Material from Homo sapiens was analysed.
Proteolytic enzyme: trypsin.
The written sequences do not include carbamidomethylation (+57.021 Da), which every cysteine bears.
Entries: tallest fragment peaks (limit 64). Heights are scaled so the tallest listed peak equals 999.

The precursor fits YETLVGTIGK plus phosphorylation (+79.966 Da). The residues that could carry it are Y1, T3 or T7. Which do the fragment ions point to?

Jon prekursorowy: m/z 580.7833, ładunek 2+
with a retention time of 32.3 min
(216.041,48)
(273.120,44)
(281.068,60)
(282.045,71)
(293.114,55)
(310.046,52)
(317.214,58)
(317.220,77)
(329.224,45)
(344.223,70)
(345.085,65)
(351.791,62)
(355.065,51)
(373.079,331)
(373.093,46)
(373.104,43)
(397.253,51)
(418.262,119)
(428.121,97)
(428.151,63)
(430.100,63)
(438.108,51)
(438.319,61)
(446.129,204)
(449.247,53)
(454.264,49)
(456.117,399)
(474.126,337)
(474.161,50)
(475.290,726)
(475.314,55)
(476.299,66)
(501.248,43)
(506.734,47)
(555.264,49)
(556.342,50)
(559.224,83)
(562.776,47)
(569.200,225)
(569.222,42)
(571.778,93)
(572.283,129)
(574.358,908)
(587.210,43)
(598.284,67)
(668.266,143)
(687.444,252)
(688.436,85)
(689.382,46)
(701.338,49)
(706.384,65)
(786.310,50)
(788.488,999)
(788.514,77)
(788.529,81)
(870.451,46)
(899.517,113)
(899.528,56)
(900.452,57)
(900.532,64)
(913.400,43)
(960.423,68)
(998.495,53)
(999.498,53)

Site assignment: Y1 (Y(ph)ETLVGTIGK). Ion(s) b2 at 373.079 and y8 at 788.488: match for Y1, no match for T3. ion(s): y5 at 475.290, y6 at 574.358 and y8 at 788.488 | fits: Y1 | does not fit: T7.

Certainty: 99%
Explained peaks: 317.220 [y3], 418.262 [y4], 475.290 [y5], 574.358 [y6], 687.444 [y7], 344.223 [y7++], 788.488 [y8], 373.079 [b2], 474.126 [b3], 587.210 [b4], 556.342 [y6-H2O], 899.517 [y9-H2O], 355.065 [b2-H2O], 456.117 [b3-H2O], 569.200 [b4-H2O], 668.266 [b5-H2O], 216.041 [a1], 345.085 [a2], 446.129 [a3], 571.778 [p-H2O++], 572.283 [p-H2O++ 13C]